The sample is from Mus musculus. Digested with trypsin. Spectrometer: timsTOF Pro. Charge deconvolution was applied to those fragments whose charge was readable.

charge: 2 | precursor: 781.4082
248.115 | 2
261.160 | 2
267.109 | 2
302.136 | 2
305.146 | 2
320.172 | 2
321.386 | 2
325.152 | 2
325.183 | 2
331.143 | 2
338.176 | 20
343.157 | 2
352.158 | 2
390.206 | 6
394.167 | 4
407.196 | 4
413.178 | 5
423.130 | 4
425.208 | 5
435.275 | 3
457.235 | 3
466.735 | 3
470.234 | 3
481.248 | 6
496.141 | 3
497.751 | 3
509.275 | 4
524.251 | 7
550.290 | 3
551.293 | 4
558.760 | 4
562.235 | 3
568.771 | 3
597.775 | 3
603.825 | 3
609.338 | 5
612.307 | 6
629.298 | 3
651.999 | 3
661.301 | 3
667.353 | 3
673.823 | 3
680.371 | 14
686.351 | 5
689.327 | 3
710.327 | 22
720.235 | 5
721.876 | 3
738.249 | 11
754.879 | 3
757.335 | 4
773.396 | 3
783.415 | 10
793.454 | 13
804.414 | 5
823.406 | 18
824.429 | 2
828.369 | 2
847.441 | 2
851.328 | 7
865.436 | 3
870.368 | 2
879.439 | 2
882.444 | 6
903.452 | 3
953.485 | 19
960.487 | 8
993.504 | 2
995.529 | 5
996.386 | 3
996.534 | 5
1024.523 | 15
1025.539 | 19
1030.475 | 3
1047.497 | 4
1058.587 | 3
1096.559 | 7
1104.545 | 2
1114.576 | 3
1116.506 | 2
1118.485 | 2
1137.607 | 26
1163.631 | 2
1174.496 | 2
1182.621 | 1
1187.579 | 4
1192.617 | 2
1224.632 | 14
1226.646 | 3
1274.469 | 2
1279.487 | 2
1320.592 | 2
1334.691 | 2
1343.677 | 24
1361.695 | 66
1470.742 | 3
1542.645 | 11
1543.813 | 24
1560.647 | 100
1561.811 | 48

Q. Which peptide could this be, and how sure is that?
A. TVHSLAC(cam)LLTQYR 99%

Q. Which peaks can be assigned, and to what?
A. 1361.695 y11; 1561.811 precursor; 1137.607 y9; 1343.677 y11-18; 338.176 b3; 953.485 y7; 1024.523 y8; 1224.632 b11; 680.371 y5; 793.454 y6; 882.444 b8; 996.534 b9 isotope; 995.529 b9; 425.208 b4; 609.338 b6; 407.196 b4-18; 721.876 y12-18^2+; 603.825 b11-18^2+; 320.172 b3-18

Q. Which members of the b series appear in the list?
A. b3, b4, b6, b8, b9 and b11.

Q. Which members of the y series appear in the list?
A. y5, y6, y7, y8, y9 and y11.

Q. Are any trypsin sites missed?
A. No missed sites.

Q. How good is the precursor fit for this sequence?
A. -4.1 ppm, based on a calculated m/z of 781.4114.